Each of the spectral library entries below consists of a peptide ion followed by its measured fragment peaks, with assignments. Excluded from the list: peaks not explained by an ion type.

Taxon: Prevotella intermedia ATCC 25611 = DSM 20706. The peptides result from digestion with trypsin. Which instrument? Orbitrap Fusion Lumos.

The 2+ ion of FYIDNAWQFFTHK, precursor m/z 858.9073
(101.07 6) (immonium Q)
(110.07 12) (immonium H)
(120.08 48) (immonium F)
(129.10 20) (y(1)-H2O)
(130.09 7) (y(1)-NH3)
(136.08 60) (immonium Y)
(147.11 15) (y(1))
(159.09 10) (immonium W)
(201.12 41) (internal-ID-CO)
(229.12 12) (internal-ID)
(239.11 10) (internal-TH)
(266.16 10) (y(2)-H2O)
(283.14 100) (a(2))
(284.17 18) (y(2))
(311.14 53) (b(2))
(315.15 8) (internal-WQ)
(343.16 12) (internal-IDN)
(385.22 17) (y(3))
(532.29 15) (y(4))
(679.36 21) (y(5))
(789.41 17) (y(6)-H2O)
(790.39 7) (y(6)-NH3)
(807.42 13) (y(6))
(993.50 28) (y(7))
(1064.53 11) (y(8))
(1178.57 15) (y(9))
(1293.60 27) (y(10))
(1406.69 17) (y(11))
Estimated probability: 0.90

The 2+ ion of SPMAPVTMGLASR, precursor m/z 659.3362
(104.05 22) (immonium M)
(157.10 13) (a(2))
(169.13 7) (internal-PV-CO)
(171.11 4) (internal-GL)
(175.12 7) (y(1))
(185.09 14) (b(2))
(197.13 4) (internal-PV)
(201.11 5) (internal-PM-CO)
(229.10 8) (internal-PM)
(298.12 19) (b(3)-H2O)
(298.18 3) (internal-PVT)
(300.14 9) (internal-PMA)
(316.13 21) (b(3))
(359.17 5) (a(4))
(369.16 6) (b(4)-H2O)
(387.17 20) (b(4))
(466.26 7) (y(9)++)
(501.78 3) (y(10)++)
(503.29 7) (y(5))
(634.34 6) (y(6))
(735.38 17) (y(7))
(834.45 6) (y(8))
(914.48 3) (y(9)-NH3)
(931.50 100) (y(9))
(1002.54 23) (y(10))
(1133.58 12) (y(11))
Estimated probability: 0.99

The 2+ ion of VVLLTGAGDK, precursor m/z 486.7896
(84.08 8) (immonium K-NH3)
(86.10 39) (immonium L/I)
(129.07 8) (internal-GA)
(129.10 22) (y(1)-H2O)
(130.09 6) (y(1)-NH3)
(147.11 12) (y(1))
(171.15 100) (a(2))
(185.16 7) (internal-VL-CO)
(187.14 4) (internal-LT-CO)
(199.14 48) (b(2))
(213.16 4) (internal-VL)
(215.14 4) (internal-LT)
(312.23 7) (b(3))
(319.16 10) (y(3))
(447.22 15) (y(5))
(548.27 38) (y(6))
(661.35 25) (y(7))
(774.44 37) (y(8))
Estimated probability: 0.99

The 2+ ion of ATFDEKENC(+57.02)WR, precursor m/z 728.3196
(120.08 59) (immonium F)
(145.10 24) (a(2))
(155.08 5) (b(2)-H2O)
(158.09 4) (y(1)-NH3)
(173.09 36) (b(2))
(175.12 21) (y(1))
(221.13 16) (internal-TF-CO)
(235.11 5) (internal-FD-CO)
(245.08 9) (internal-DE)
(249.12 6) (internal-TF)
(263.10 18) (internal-FD)
(302.15 19) (b(3)-H2O)
(344.17 5) (y(2)-NH3)
(361.20 12) (y(2))
(364.15 16) (internal-TFD)
(374.14 5) (internal-FDE-H2O)
(392.15 9) (internal-FDE)
(417.18 4) (b(4)-H2O)
(435.19 14) (b(4))
(438.20 5) (y(6)-NH3++)
(446.71 19) (y(6)++)
(502.23 24) (y(7)-H2O++)
(511.23 27) (y(7)++)
(521.23 17) (y(3))
(564.23 5) (b(5))
(568.74 32) (y(8)++)
(618.25 5) (y(4)-NH3)
(633.27 6) (y(9)-H2O++)
(633.77 6) (y(9)-NH3++)
(635.27 52) (y(4))
(642.28 51) (y(9)++)
(683.79 4) (y(10)-H2O++)
(692.80 31) (y(10)++)
(719.32 21) (prec-H2O++)
(746.31 10) (y(5)-H2O)
(764.32 100) (y(5))
(803.36 5) (b(7)-H2O)
(821.37 4) (b(7))
(875.38 7) (y(6)-NH3)
(892.41 80) (y(6))
(1003.44 7) (y(7)-H2O)
(1004.44 6) (y(7)-NH3)
(1021.45 52) (y(7))
(1118.47 6) (y(8)-H2O)
(1119.46 12) (y(8)-NH3)
(1136.48 65) (y(8))
(1283.55 35) (y(9))
Estimated probability: 0.99